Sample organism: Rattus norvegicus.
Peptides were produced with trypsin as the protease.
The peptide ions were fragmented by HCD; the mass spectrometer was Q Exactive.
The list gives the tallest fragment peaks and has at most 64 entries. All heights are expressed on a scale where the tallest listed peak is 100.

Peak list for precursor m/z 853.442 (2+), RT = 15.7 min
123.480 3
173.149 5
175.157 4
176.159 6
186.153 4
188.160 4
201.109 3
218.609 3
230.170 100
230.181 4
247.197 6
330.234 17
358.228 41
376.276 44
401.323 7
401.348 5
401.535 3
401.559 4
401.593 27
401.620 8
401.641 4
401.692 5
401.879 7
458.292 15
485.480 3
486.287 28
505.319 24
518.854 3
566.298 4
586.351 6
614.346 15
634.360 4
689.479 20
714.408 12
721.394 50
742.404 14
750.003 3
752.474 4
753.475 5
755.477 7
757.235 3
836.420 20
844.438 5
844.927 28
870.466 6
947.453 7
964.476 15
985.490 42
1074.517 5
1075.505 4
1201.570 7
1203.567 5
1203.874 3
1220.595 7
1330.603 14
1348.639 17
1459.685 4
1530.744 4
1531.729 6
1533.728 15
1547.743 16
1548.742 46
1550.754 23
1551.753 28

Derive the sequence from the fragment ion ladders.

With m/z 853.442 and charge 2+, the precursor has a neutral mass of 1704.869 Da.

y ions, from the C-terminus, starting at water plus a proton (19.018):
y1 376.276: +357.258 = K(+229.16)
y2 505.319: +129.043 = E
y3 634.360: +129.041 = E
y4 721.394: +87.034 = S
y5 836.420: +115.026 = D
y6 964.476: +128.056 = Q
y8 1220.595: +256.119 = tentatively Q + Q
Remaining mass between the last y ion and MH+: 485.28 = tentatively Q + Q, after taking off the terminal +229.16

b-ion series, N-terminus onward, starting at 1.007 (a proton):
b1 358.228: +357.221 = Q with the terminal +229.16
b2 486.287: +128.059 = Q
b3 614.346: +128.059 = Q
b4 742.404: +128.058 = Q
b5 870.466: +128.062 = Q
b6 985.490: +115.024 = D
b8 1201.570: +216.080 = a gap (could be D + T, or E + S, in either order)
b9 1330.603: +129.033 = E
From the last b ion to the whole peptide (MH+ - H2O): 357.26 = K(+229.16)

The spectrum is assigned to (tmt)-QQQQQDSEEK(tmt), calculated mass 1704.868 Da.

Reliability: almost certain
Annotation: 230.17: cleaved tag | 721.39: y4 | 376.28: y1 | 985.49: b6 | 358.23: b1 | 486.29: b2 | 844.93: precursor-NH3++ | 505.32: y2 | 836.42: y5 | 330.23: a1 | 964.48: y6 | 458.29: a2 | 614.35: b3 | 742.40: b4 | 1330.60: b9 | 714.41: a4 | 1220.60: y8 | 947.45: y6-NH3 | 1201.57: b8 | 586.35: a3 | 870.47: b5 | 1203.57: y8-NH3 | 844.44: precursor-H2O++ | 1074.52: y7-H2O | 634.36: y3 | 1075.51: y7-NH3